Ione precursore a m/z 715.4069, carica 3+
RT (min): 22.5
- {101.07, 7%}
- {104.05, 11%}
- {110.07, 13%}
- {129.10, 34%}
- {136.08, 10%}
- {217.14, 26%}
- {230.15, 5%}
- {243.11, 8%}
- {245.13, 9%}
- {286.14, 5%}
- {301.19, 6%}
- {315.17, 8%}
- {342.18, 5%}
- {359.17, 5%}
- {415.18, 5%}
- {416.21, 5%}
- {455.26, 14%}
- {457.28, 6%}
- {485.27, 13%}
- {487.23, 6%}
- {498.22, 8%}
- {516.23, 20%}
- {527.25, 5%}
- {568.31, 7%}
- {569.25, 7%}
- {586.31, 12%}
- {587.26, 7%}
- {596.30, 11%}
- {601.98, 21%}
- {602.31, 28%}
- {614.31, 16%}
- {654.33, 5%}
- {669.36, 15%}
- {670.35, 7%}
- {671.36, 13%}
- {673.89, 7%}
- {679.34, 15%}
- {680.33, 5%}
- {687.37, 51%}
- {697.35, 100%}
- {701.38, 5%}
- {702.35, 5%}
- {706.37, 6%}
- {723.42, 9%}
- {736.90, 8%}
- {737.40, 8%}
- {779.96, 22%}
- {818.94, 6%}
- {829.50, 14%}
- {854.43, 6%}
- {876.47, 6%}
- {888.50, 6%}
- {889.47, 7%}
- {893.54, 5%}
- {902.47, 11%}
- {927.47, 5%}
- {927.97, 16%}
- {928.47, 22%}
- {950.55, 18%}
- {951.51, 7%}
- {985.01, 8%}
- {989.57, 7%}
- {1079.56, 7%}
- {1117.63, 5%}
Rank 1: MLNQVLVTKQTGEAGKLVSK, probability 0.90
Modifications: none | Calculated mass: 2143.2035 Da | Precursor error: -2.1 ppm | Share of listed intensity explained: 24% | Cleavages seen: 8 of 19 | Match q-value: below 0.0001 | From protein: Succinate--CoA ligase [ADP-forming] subunit beta (sucC, B2UMH5) | Species: Akkermansia muciniphila | Precursor neutral mass: 2143.199 Da | Residues whose order the peaks leave open: M1-L2, T8-K9, T11-K20
Interpreted peaks: 101.07 is immonium Q | 104.05 is immonium M | 129.10 is y1-H2O | 217.14 is a2 | 245.13 is b2 | 359.17 is b3 | 487.23 is b4 | 673.89 is y13++ | 723.42 is y14++ | 779.96 is y15++ | 829.50 is y16++ | 893.54 is y17++ | 950.55 is y18++ | 989.57 is y10 | 1117.63 is y11

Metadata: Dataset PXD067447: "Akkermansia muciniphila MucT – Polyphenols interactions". In terms of species, the sample is from Akkermansia muciniphila ATCC BAA-835. Experimental condition: strain: MucT (ATCC BAA-835); material: cells; medium: basal medium; treatment: vehicle control; time: 21 h. The protease here was trypsin. Instrument: Orbitrap Exploris 480 (fragmentation by HCD).